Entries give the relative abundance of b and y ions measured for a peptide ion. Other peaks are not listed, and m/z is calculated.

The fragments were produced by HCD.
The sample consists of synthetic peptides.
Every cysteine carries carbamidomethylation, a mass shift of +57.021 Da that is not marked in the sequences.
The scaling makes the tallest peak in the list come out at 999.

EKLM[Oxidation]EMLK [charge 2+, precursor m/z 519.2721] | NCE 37
147.11,999 y1
258.14,100 b2
260.20,544 y2
334.16,11 y5(2+)
371.23,155 b3
390.70,11 y6(2+)
391.24,411 y3
454.75,211 y7(2+)
518.26,78 b4
520.28,455 y4
647.31,89 b5
667.32,533 y5
778.35,67 b6
780.40,766 y6
891.43,11 b7
908.49,33 y7

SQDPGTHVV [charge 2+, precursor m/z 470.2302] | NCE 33
118.09,20 y1
216.10,539 b2
217.15,30 y2
305.17,100 y6(2+)
331.12,220 b3
354.21,170 y3
362.16,10 b7(2+)
455.26,40 y4
512.28,80 y5
609.34,999 y6
724.36,170 y7

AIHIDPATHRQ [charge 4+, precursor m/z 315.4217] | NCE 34
147.08,70 y1
220.62,190 y3(2+)
237.13,20 y6(3+)
271.15,140 y4(2+)
275.65,10 b5(2+)
303.18,320 y2
306.66,100 y5(2+)
322.19,220 b3
324.18,40 b6(2+)
355.19,400 y6(2+)
358.85,30 y9(3+)
412.70,50 y7(2+)
440.24,689 y3
541.28,999 y4
550.30,40 b5
594.32,120 y10(2+)
612.32,649 y5
647.35,20 b6
709.37,420 y6
824.40,50 y7

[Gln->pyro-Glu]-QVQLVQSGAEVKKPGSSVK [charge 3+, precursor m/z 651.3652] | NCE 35
147.11,80 y1
211.11,130 b2
246.18,30 y2
333.21,20 y3
339.17,999 b3
452.25,190 b4
465.29,30 y9(2+)
477.27,10 y5
529.81,20 y10(2+)
551.32,30 b5
565.33,20 y11(2+)
574.32,300 y6
593.84,100 y12(2+)
637.36,230 y13(2+)
701.39,250 y14(2+)
702.41,160 y7
750.92,240 y15(2+)
807.46,90 y16(2+)
830.51,100 y8
929.58,60 y9
1058.62,40 y10
1129.66,20 y11
1186.68,40 y12
1273.71,60 y13

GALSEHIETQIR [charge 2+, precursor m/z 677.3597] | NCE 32
129.07,50 b2
175.12,220 y1
242.15,220 b3
288.20,60 y2
329.18,120 b4
416.26,90 y3
448.75,849 y7(2+)
458.22,40 b5
513.27,140 y8(2+)
517.31,350 y4
556.79,559 y9(2+)
595.28,350 b6
613.33,440 y10(2+)
646.35,999 y5
648.85,120 y11(2+)
708.37,180 b7
759.44,979 y6
837.41,80 b8
896.49,839 y7
938.46,50 b9
1025.54,300 y8
1066.52,50 b10
1112.57,509 y9
1179.60,30 b11
1225.65,40 y10

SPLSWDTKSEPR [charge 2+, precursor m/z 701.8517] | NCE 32
175.12,80 y1
185.09,420 b2
272.17,999 y2
298.18,320 b3
359.20,20 y6(2+)
385.21,220 b4
401.21,50 y3
416.71,20 y7(2+)
488.25,200 y4
509.75,100 y8(2+)
553.27,350 y9(2+)
571.29,30 b5
609.81,120 y10(2+)
616.34,130 y5
658.34,340 y11(2+)
686.31,90 b6
717.39,450 y6
787.36,30 b7
832.42,559 y7
915.46,40 b8
1002.49,30 b9
1018.50,529 y8
1105.53,769 y9
1131.53,120 b10
1218.61,280 y10

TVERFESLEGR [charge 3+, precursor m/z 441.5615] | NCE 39
175.12,420 y1
181.10,20 y3(2+)
201.12,300 b2
232.14,999 y2
361.18,480 y3
474.27,200 y4
486.27,80 b4
497.26,310 y8(2+)
561.30,549 y5
561.78,759 y9(2+)
611.31,370 y10(2+)
633.34,90 b5
690.34,280 y6
762.38,180 b6
837.41,410 y7
849.41,30 b7
962.49,60 b8

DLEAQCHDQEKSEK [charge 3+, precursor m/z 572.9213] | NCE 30
147.11,40 y1
229.12,280 b2
276.16,20 y2
358.16,70 b3
363.19,80 y3
429.20,10 b4
491.28,30 y4
500.74,30 y8(2+)
580.75,140 y9(2+)
620.33,20 y5
644.78,80 y10(2+)
680.30,659 y11(2+)
744.82,999 y12(2+)
748.38,40 y6
801.36,10 y13(2+)
863.41,40 y7
1000.47,50 y8
1160.50,40 y9

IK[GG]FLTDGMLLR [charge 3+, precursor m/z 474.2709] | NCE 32
175.12,300 y1
201.15,50 y3(2+)
288.20,569 y2
356.23,90 b2
401.29,999 y3
503.30,270 b3
532.33,310 y4
589.35,639 y5
616.38,210 b4
704.38,589 y6
805.42,170 y7
889.48,100 b7

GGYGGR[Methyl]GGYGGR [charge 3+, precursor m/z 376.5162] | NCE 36
115.05,100 b2
175.12,90 y1
232.14,20 y2
278.11,20 b3
289.16,70 y3
397.21,90 y8(2+)
425.72,999 y9(2+)
452.23,40 y4
507.25,110 y10(2+)
509.25,80 y5
535.76,10 y11(2+)
562.27,50 b6
566.27,340 y6
619.29,60 b7
676.32,60 b8

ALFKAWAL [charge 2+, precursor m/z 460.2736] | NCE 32
132.10,999 y1
185.13,410 b2
203.14,230 y2
332.20,50 b3
359.21,20 b6(2+)
368.21,20 y6(2+)
389.22,70 y3
460.29,90 b4
531.33,240 b5
588.35,260 y5
717.41,220 b6
735.42,559 y6
788.45,130 b7
848.50,20 y7